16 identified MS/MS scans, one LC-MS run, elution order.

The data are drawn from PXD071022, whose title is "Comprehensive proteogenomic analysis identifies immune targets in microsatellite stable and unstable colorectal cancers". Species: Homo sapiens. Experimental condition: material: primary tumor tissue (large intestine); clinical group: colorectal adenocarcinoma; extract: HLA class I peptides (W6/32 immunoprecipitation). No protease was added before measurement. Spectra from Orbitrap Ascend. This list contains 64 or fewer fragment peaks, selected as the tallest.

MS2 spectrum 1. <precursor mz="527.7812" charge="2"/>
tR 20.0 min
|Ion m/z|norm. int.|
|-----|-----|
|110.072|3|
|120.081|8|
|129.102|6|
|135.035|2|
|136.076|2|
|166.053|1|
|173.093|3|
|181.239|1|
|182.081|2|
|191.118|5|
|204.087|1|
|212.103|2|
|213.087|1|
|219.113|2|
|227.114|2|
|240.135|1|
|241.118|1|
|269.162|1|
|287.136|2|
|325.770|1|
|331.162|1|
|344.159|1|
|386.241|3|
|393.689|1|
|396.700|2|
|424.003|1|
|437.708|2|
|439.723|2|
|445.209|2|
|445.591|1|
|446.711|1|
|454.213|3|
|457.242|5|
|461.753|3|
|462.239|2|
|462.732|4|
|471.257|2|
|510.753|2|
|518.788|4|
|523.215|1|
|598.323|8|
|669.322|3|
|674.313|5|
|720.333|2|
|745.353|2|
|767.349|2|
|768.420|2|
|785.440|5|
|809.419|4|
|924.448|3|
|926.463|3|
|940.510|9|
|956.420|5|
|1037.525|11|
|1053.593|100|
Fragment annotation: 457.242 is y4, 669.322 is y6, 926.463 is y8, 386.241 is b3, 598.323 is b5, 809.419 is b7, 462.239 is b8++, 240.135 is b2-H2O, 241.118 is b2-NH3, 396.700 is b7-NH3++
Sequences that fit: {"KEKPDPNNL": 0.90}

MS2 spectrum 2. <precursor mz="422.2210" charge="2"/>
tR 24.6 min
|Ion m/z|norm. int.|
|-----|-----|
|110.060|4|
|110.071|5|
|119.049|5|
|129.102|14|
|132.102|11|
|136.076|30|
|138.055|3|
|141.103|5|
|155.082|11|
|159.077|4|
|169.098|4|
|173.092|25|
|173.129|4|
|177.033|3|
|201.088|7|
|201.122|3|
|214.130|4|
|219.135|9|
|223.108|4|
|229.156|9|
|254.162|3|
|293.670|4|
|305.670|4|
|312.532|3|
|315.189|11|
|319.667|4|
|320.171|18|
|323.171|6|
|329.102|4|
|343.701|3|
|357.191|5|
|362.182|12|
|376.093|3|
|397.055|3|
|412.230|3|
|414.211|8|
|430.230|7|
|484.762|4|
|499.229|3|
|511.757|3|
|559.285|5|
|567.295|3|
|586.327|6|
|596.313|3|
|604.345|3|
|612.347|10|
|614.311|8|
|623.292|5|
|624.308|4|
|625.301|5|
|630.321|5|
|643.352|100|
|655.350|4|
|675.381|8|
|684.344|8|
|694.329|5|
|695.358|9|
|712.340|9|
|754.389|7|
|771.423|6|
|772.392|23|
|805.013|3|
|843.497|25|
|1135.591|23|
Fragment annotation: 132.102 is y1, 219.135 is y2, 430.230 is y5, 586.327 is y6, 293.670 is y6++, 643.352 is y7, 772.392 is y8, 201.088 is b2, 414.211 is b4, 625.301 is b7, 712.340 is b8, 201.122 is y2-H2O, 754.389 is y8-H2O, 694.329 is b8-H2O, 173.092 is a2, 684.344 is a8, 155.082 is internal PG, 214.130 is internal GR, 254.162 is internal RP
Sequences that fit: {"AEGRPGGSL": 0.99}

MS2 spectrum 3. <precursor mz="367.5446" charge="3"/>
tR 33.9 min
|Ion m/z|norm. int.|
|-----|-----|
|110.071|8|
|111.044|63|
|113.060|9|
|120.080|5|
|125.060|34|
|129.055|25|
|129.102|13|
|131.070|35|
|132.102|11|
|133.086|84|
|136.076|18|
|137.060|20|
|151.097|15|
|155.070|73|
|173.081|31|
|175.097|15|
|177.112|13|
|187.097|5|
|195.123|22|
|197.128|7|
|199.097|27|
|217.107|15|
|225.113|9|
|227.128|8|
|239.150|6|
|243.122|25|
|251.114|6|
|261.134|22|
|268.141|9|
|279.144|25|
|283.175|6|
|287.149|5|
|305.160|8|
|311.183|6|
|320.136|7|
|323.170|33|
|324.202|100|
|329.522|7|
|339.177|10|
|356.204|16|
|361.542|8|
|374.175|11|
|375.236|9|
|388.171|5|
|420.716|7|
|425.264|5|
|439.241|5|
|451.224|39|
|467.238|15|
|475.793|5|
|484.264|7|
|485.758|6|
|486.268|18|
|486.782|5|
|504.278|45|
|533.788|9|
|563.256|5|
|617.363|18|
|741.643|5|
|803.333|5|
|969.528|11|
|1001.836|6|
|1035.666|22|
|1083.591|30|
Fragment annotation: 132.102 is y1, 375.236 is y3, 504.278 is y4, 617.363 is y5, 486.782 is y8++, 356.204 is b3, 484.264 is b4, 969.528 is b8, 486.268 is y4-H2O, 268.141 is b2-NH3, 339.177 is b3-NH3, 467.238 is b4-NH3, 361.542 is precursor-H2O+++
Sequences that fit: {"QRAQLERSL": 0.99}

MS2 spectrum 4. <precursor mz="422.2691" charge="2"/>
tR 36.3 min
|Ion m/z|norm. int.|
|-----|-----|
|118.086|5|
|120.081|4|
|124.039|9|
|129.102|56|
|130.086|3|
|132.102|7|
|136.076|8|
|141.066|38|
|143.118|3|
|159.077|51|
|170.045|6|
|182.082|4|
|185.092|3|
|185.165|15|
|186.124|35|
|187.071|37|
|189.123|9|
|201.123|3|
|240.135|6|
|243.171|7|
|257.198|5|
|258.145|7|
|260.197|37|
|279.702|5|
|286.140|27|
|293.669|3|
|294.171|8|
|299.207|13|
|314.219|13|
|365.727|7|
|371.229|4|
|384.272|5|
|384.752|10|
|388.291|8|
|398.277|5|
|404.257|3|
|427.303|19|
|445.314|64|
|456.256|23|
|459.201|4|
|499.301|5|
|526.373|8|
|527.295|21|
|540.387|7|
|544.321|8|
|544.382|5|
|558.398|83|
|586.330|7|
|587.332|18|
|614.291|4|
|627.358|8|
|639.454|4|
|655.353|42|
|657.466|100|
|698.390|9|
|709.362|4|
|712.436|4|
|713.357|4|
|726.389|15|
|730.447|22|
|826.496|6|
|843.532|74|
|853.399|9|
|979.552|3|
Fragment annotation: 132.102 is y1, 260.197 is y2, 388.291 is y3, 445.314 is y4, 558.398 is y5, 279.702 is y5++, 657.466 is y6, 187.071 is b2, 286.140 is b3, 712.436 is b7, 243.171 is y2-NH3, 427.303 is y4-H2O, 384.752 is y7-H2O++, 159.077 is a2, 258.145 is a3, 843.532 is precursor, 186.124 is internal GK, 257.198 is internal KK, 299.207 is internal LGK, 314.219 is internal GKK, 398.277 is internal VLGK
Sequences that fit: {"GEVLGKKL": 0.99}

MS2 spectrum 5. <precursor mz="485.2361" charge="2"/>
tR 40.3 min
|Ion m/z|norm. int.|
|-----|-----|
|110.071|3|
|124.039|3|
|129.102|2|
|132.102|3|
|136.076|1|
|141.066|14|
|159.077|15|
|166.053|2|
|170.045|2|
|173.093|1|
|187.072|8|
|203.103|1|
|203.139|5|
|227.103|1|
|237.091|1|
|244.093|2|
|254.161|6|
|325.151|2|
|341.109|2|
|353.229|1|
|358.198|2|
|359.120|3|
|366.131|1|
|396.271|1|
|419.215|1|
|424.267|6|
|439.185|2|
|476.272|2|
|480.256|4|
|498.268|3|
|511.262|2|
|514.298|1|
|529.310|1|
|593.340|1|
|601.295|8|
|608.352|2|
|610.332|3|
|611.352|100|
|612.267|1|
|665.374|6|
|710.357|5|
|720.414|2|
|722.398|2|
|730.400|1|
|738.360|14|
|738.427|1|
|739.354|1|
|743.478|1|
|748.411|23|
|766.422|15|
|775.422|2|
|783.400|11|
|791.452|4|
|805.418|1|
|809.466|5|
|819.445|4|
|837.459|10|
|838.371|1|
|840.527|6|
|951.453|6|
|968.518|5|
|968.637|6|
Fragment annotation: 132.102 is y1, 358.198 is y3, 514.298 is y4, 611.352 is y5, 783.400 is y7, 187.072 is b2, 244.093 is b3, 359.120 is b4, 838.371 is b8, 593.340 is y5-H2O, 341.109 is b4-H2O, 159.077 is a2, 227.103 is internal PE, 254.161 is internal PR, 480.256 is internal PRPE
Sequences that fit: {"GEGDPRPEL": 0.99}

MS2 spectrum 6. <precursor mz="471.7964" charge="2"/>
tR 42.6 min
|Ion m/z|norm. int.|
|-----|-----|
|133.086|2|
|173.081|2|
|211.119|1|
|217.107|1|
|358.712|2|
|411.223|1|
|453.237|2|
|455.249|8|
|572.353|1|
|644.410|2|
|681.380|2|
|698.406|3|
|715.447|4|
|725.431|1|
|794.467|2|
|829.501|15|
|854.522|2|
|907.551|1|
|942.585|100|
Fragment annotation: 644.410 is y6, 715.447 is y7, 698.406 is b7, 854.522 is y8-NH3, 211.119 is b2-NH3, 681.380 is b7-NH3, 794.467 is b8-NH3, 942.585 is precursor
Sequences that fit: {"ARAGSVRLI": 0.90}

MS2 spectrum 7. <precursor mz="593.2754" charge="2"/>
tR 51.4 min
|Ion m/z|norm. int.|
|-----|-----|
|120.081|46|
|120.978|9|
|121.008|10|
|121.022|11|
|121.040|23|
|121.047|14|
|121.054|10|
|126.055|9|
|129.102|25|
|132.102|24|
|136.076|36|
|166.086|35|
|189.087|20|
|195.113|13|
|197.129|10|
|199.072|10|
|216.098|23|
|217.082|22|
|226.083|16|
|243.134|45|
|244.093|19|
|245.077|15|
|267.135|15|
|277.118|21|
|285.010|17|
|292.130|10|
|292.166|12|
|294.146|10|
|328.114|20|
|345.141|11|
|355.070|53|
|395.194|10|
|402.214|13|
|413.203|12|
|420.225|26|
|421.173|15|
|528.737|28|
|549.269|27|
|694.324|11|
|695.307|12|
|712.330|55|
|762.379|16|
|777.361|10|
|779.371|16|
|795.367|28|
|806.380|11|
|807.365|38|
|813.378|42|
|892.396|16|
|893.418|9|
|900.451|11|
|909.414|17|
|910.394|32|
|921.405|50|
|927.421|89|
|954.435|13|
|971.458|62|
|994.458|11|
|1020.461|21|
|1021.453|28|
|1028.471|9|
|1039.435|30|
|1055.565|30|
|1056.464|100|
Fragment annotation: 166.086 is y1, 292.166 is b2, 420.225 is b3, 762.379 is b6, 1020.461 is b8, 277.118 is y2-H2O, 1039.435 is y8-H2O, 402.214 is b3-H2O, 120.081 is imm(F), 136.076 is imm(Y)
Sequences that fit: {"KYQQVDEEF": 0.98}

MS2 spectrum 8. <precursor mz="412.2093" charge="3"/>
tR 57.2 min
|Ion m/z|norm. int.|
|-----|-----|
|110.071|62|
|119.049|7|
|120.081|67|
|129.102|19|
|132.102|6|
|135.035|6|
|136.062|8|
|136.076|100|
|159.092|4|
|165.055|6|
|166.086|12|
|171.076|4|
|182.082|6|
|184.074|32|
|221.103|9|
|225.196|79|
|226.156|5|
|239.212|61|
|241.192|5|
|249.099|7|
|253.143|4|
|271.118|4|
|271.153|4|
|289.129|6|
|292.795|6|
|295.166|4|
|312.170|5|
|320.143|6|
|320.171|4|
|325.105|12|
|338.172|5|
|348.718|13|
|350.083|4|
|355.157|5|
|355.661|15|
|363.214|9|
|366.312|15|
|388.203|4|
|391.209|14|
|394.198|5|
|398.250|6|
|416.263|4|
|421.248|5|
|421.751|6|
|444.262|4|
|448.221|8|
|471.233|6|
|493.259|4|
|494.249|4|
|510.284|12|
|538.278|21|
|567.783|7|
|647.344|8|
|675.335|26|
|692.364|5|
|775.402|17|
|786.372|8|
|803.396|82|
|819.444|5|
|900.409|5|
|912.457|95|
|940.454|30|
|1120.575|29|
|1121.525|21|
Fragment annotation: 132.102 is y1, 295.166 is y2, 391.209 is b3, 538.278 is b4, 675.335 is b5, 338.172 is b5++, 803.396 is b6, 940.454 is b7, 786.372 is b6-NH3, 363.214 is a3, 510.284 is a4, 647.344 is a5, 775.402 is a6, 912.457 is a7, 110.071 is imm(H), 120.081 is imm(F), 136.076 is imm(Y)
Sequences that fit: {"RSFFHQHYL": 0.99}

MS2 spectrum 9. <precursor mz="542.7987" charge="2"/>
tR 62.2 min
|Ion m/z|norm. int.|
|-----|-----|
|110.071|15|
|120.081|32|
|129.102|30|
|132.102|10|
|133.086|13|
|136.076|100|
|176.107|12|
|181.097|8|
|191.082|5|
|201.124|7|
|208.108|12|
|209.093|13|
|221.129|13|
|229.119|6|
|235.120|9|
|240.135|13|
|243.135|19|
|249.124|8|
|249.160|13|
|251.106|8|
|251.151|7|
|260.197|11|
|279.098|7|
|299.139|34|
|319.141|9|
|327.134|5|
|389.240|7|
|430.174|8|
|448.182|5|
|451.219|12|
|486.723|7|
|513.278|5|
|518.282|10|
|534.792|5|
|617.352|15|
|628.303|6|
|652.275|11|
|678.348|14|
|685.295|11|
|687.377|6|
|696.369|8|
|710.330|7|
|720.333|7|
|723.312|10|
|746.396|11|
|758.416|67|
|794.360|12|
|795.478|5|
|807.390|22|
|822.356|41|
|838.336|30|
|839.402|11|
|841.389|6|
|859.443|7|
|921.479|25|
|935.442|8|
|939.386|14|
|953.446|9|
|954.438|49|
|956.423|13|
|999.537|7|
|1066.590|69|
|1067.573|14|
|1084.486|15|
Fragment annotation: 132.102 is y1, 260.197 is y2, 389.240 is y3, 518.282 is y4, 617.352 is y5, 746.396 is y6, 208.108 is b2-H2O, 209.093 is b2-NH3, 451.219 is b4-NH3, 678.348 is b6-H2O, 807.390 is b7-H2O
Sequences that fit: {"QPLEVEEKL": 0.90}
Further peaks fit a co-eluting peptide: FTDAGFEHY (2+, m/z 543.73): 249.124 is b2, 319.141 is y2, 448.182 is y3, 652.275 is y5, 723.312 is y6, 838.336 is y7, 939.386 is y8

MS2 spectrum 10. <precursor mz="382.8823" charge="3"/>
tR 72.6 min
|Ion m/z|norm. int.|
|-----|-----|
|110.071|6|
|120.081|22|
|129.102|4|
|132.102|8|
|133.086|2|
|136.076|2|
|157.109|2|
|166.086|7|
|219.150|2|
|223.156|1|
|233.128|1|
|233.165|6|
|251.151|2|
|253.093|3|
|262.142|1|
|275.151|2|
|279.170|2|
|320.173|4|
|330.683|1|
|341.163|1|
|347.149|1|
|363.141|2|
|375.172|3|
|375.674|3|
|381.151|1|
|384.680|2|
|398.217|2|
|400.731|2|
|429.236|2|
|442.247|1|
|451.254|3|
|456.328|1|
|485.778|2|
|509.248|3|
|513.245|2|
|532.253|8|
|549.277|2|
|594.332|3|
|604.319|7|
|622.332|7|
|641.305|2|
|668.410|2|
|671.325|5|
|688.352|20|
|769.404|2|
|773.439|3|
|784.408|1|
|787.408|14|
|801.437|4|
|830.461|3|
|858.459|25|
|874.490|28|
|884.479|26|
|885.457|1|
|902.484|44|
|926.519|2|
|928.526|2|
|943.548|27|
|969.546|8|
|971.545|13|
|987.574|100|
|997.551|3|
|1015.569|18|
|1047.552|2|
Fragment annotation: 166.086 is y1, 279.170 is y2, 787.408 is y6, 1047.552 is y8, 769.404 is y6-H2O, 219.150 is a2, 110.071 is imm(H), 120.081 is imm(F)
Sequences that fit: {"VFIHDQKLF": 0.90}

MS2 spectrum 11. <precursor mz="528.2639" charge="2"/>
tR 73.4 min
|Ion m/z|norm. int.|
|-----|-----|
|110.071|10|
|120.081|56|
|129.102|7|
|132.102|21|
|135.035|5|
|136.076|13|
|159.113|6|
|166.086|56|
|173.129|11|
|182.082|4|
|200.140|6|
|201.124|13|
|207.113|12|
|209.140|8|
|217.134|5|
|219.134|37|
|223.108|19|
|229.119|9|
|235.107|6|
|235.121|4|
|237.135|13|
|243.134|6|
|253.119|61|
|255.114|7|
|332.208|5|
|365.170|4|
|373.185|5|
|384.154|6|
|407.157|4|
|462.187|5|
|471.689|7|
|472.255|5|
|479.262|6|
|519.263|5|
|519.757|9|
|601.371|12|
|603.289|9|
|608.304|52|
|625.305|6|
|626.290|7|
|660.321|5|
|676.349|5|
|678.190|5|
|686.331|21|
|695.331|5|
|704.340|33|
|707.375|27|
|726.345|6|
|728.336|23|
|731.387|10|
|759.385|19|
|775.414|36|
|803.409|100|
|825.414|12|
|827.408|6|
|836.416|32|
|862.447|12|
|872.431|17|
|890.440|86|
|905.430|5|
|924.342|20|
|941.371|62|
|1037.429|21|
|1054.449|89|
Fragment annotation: 166.086 is y1, 253.119 is y2, 373.185 is b3, 472.255 is b4, 603.289 is b5, 704.340 is b6, 803.409 is b7, 890.440 is b8, 235.107 is y2-H2O, 686.331 is b6-H2O, 872.431 is b8-H2O, 676.349 is a6, 775.414 is a7, 862.447 is a8, 519.263 is precursor-H2O++, 120.081 is imm(F)
Sequences that fit: {"TDRVMTVSF": 0.99}

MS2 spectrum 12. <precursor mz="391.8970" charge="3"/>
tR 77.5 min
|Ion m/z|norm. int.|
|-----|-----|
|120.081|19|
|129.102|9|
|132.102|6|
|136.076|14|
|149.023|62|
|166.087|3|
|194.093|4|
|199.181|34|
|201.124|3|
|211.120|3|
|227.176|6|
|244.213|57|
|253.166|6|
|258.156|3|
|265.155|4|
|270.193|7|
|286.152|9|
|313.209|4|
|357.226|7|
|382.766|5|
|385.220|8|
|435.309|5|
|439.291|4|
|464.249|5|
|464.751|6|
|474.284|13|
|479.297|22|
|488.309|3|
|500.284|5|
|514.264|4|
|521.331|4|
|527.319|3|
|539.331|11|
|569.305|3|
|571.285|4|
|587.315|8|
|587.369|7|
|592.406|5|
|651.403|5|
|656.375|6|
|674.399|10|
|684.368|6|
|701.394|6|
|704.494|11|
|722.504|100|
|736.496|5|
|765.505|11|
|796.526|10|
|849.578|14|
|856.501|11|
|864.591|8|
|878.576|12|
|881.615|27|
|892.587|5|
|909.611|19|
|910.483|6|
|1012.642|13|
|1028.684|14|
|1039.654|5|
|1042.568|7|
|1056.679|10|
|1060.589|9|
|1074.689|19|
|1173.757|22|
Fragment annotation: 132.102 is y1, 474.284 is y3, 587.369 is y4, 674.399 is y5, 1060.589 is y8, 270.193 is b2, 500.284 is b4, 587.315 is b5, 856.501 is b7, 253.166 is b2-NH3, 569.305 is b5-H2O
Sequences that fit: {"IRTESIRWL": 0.90}

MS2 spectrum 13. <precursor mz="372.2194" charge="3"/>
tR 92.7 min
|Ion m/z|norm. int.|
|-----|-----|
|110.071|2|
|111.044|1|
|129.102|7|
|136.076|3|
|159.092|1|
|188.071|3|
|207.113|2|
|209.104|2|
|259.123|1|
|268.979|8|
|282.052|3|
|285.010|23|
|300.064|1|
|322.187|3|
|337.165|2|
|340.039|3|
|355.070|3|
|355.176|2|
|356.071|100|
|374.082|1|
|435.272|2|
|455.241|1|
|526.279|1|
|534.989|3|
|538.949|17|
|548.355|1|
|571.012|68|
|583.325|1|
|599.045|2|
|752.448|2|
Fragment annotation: 455.241 is y3, 526.279 is y4, 752.448 is y6, 207.113 is a2, 110.071 is imm(H), 136.076 is imm(Y), 159.092 is imm(W)
Sequences that fit: {"AYKILAHLW": 0.90}

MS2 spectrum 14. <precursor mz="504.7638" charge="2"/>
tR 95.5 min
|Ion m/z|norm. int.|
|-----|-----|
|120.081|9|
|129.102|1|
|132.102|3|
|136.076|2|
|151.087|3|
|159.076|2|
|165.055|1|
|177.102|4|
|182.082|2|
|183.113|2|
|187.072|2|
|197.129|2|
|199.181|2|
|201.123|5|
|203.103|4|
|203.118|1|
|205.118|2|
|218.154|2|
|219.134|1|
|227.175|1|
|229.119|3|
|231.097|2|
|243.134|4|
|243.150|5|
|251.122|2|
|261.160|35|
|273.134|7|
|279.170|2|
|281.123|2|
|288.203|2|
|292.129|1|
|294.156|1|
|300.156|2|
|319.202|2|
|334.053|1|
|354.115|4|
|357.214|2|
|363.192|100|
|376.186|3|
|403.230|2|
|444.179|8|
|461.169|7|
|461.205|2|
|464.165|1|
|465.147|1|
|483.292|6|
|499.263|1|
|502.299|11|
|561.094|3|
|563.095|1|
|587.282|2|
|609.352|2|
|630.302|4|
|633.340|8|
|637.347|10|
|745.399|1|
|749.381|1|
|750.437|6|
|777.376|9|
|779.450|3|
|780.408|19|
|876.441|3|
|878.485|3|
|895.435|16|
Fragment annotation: 132.102 is y1, 288.203 is y2, 403.230 is y3, 502.299 is y4, 633.340 is y5, 780.408 is y6, 895.435 is y7, 229.119 is b2, 376.186 is b3, 201.123 is a2, 120.081 is imm(F)
Sequences that fit: {"IDFMVDRL": 0.99}

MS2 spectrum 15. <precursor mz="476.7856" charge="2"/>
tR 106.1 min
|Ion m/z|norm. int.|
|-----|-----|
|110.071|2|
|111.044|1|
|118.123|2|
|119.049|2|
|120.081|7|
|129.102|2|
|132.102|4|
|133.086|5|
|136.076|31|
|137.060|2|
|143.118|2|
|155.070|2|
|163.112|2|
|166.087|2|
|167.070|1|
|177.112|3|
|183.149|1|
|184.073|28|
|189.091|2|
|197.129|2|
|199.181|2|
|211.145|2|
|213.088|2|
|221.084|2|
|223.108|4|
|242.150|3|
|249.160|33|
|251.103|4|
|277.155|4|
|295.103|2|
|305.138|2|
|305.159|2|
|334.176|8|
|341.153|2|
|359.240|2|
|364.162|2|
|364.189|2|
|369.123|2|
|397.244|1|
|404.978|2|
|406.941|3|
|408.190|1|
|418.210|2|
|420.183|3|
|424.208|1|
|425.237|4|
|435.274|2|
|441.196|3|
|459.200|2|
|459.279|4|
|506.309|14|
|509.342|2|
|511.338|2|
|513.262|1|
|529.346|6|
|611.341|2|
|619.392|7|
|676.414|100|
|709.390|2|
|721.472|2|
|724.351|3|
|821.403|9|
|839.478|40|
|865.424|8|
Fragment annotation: 166.087 is y1, 435.274 is y3, 506.309 is y4, 619.392 is y5, 676.414 is y6, 839.478 is y7, 277.155 is b2, 334.176 is b3, 305.159 is y2-NH3, 249.160 is a2, 242.150 is internal GLA, 120.081 is imm(F), 136.076 is imm(Y)
Sequences that fit: {"LYGLALRF": 0.99}

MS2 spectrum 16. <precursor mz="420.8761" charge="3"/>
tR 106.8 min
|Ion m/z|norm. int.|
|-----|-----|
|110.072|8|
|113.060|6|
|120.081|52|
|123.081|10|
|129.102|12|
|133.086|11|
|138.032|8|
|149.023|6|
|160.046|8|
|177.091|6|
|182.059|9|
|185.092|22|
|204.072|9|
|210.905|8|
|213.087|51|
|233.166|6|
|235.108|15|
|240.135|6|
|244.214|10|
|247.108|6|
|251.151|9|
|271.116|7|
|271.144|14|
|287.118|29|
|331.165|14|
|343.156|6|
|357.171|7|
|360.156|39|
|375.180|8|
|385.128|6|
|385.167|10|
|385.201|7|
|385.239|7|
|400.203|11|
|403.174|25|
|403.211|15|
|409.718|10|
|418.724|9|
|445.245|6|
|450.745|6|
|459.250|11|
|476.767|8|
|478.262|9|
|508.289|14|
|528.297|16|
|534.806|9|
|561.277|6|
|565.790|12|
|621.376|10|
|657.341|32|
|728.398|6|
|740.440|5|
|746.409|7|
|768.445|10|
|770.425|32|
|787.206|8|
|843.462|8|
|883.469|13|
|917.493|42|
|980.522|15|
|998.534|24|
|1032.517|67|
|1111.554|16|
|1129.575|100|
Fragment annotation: 287.118 is y2, 400.203 is y3, 528.297 is y4, 657.341 is y5, 770.425 is y6, 917.493 is y7, 459.250 is y7++, 1032.517 is y8, 1129.575 is y9, 1111.554 is b9, 185.092 is internal PD-CO, 213.087 is internal PD, 251.151 is internal LH, 360.156 is internal PDF, 508.289 is internal EKLH, 110.072 is imm(H), 120.081 is imm(F)
Sequences that fit: {"MPDFLEKLHM": 0.99}